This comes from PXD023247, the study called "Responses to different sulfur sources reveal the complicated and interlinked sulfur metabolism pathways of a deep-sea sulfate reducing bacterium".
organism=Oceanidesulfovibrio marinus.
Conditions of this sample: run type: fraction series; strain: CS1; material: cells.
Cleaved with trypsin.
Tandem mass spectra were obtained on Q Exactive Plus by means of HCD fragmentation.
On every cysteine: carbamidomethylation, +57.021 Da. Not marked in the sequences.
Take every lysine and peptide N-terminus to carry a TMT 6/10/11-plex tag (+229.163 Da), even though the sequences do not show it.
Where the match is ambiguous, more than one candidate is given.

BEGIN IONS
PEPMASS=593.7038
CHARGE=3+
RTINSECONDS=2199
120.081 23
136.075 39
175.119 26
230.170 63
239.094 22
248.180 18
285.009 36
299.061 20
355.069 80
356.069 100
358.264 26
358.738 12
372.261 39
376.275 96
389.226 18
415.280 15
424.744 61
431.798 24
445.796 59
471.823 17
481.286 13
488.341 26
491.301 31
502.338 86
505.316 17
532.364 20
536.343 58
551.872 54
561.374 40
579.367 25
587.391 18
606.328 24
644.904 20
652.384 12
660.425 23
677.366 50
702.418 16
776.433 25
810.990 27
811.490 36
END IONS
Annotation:
376.28 y1
502.34 b5(2+)
230.17 tag ion
445.80 b4(2+)
551.87 b6(2+)
677.37 y4
372.26 b3(2+)
491.30 y2
358.26 y1-H2O
776.43 y5
606.33 y3
120.08 immonium F
644.90 b8(2+)
587.39 b7(2+)
702.42 b9(2+)
Potential peptides:
1. KGVFLVADDK (0.99)
PTMs: only the fixed ones
Molecular formula: C74[13C]12H142N15[15N]3O21
Precursor mass error: -0.8 ppm
Bond coverage: 7 of 9
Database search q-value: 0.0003
Protein match: NAD(P)/FAD-dependent oxidoreductase (DQK91_07095, A0A6P1ZLX6)
Residues: 244-253
Species: Oceanidesulfovibrio marinus
Residues whose order the peaks leave open: K1-V3